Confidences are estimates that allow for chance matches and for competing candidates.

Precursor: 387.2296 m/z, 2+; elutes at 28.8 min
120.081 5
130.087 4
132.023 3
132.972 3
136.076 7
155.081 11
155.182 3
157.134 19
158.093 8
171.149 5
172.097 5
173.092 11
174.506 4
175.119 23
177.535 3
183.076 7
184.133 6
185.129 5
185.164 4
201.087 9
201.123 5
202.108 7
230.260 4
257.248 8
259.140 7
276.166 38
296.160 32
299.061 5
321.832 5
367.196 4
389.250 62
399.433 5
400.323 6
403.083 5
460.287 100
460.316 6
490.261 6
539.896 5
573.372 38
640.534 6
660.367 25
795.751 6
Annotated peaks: 175.119 -> y1 +R, 276.166 -> y2 +T, 389.250 -> y3 +L, 460.287 -> y4 +A, 573.372 -> y5 +L, 201.087 -> b2 +EA, 158.093 -> y1-NH3, 259.140 -> y2-NH3, 183.076 -> b2-H2O, 296.160 -> b3-H2O, 367.196 -> b4-H2O, 173.092 -> a2, 157.134 -> int. AL-CO, 185.129 -> int. AL
Peptide call: EALALTR
Est. probability: 0.70
Next best: EAIALTR (confidence 0.30)
Leucine and isoleucine cannot be told apart here.

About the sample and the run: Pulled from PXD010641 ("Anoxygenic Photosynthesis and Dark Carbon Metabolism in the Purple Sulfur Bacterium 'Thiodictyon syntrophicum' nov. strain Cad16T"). The origin of the sample is Candidatus Thiodictyon syntrophicum str. Cad16. Purple sulfur bacterium str. Cad16T cultures were incubated in dialysis bags in the Lake Cadagno chemocline for three months. Samples were taken during day (light) and night (dark) to compare the proteome by label-free quantitative proteomics. Cell pellets lysed in sodium deoxycholate, sonicated, digested with iST kit; nanoLC C18 column, Q Exactive DDA, label-free quantification with MaxQuant. Conditions of this sample: strain: Cad16T; genome: GCA_002813775.1; material: cells from in situ dialysis bag culture; medium: autotrophic Pfennig's medium II; setting: Lake Cadagno chemocline, in situ. Cleaved with trypsin. The fragmentation method was HCD, and the measurements were made on Q Exactive.